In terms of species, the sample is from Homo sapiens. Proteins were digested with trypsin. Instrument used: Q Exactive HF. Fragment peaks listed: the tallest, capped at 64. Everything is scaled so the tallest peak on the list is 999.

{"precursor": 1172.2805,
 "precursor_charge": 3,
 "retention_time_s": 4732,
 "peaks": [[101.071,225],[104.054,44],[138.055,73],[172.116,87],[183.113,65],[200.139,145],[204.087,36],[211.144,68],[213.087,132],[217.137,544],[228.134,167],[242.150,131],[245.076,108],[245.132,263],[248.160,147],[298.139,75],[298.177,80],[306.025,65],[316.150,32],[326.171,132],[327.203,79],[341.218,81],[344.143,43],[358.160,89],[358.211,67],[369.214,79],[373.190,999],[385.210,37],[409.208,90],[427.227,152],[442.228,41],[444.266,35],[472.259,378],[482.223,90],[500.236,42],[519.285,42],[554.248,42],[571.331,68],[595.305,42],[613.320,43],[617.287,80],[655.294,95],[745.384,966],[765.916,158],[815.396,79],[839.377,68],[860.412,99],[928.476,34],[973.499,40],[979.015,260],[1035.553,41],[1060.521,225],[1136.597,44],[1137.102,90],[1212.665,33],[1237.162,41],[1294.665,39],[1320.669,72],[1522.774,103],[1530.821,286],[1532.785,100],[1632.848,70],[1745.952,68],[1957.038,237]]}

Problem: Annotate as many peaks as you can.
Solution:
  373.190 b(3)
  745.384 y(6)
  217.137 a(2)
  472.259 b(4)
  1530.821 y(13)
  245.132 b(2)
  979.015 y(17)^2+
  1957.038 y(17)
  101.071 immonium Q
  1060.521 y(9)
  228.134 internal-QV
  765.916 y(13)^2+
  248.160 y(2)
  200.139 internal-QV-CO
  213.087 internal-PD
  326.171 internal-LPD
  242.150 internal-IQ
  245.076 internal-DE
  860.412 y(7)
  1137.102 y(20)^2+ isotope
  358.160 internal-DEI
  341.218 internal-IQV
  327.203 internal-QVV
  815.396 b(7)
  1320.669 y(11)
  211.144 internal-LP
  571.331 b(5)
  358.211 internal-PLF
  104.054 immonium M
  1136.597 y(20)^2+
  344.143 internal-VDE
  519.285 y(4)
  1035.553 y(18)^2+
  442.228 internal-QVVD
  973.499 y(8)
  444.266 a(4)
  928.476 b(8)
  316.150 y(5)-NH3^2+

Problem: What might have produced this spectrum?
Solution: MIQVVDEIDSITTLPDLTPLFISIDPERDTK
Posterior probability: 0.99
Also possible: none found

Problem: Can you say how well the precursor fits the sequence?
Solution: The expected m/z is 1172.2794, making the error +0.9 ppm.